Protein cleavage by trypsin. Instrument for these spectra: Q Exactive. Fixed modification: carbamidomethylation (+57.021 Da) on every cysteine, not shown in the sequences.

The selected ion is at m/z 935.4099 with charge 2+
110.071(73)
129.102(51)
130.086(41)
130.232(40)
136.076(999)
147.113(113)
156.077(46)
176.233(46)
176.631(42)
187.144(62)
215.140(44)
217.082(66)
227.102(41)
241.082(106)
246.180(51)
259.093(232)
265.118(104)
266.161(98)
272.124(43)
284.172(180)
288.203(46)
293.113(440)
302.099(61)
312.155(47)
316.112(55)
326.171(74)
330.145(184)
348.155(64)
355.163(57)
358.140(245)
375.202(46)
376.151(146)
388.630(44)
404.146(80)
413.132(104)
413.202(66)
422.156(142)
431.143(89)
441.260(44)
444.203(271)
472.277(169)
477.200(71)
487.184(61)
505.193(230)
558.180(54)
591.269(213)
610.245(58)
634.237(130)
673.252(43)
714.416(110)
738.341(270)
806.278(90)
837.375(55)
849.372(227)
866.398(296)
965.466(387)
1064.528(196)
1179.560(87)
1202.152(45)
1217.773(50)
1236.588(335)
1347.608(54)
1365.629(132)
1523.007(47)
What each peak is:
y1	147.113
y2	284.172
y3	444.203
y4	591.269
y5	738.341
y6	866.398
y7	965.466
y8	1064.528
y9	1179.560
y10	1236.588
y11	1365.629
b3	376.151
b4	505.193
b5	634.237
b7	806.278
y1-H2O	129.102
y1-NH3	130.086
y2-H2O	266.161
y6-NH3	849.372
y11-H2O	1347.608
b3-H2O	358.140
b4-H2O	487.184
b6-H2O	673.252
a3	348.155
a4	477.200
internal EE-H2O	241.082
internal EE	259.093
internal TY	265.118
internal GDV	272.124
internal YE	293.113
internal EGD	302.099
internal EEG	316.112
internal VQF	375.202
internal YEE-H2O	404.146
internal YEE	422.156
internal EEGD	431.143
H immonium	110.071
Y immonium	136.076
Top hit: [-17.0265]-QTYEEGDVVQFFCHK - very high
Mods: cyclisation to pyroglutamate on the N-terminus; Molecular formula: C84H116N20O27S; Precursor error: +0.7 ppm; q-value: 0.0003; Precursor neutral mass: 1868.805 Da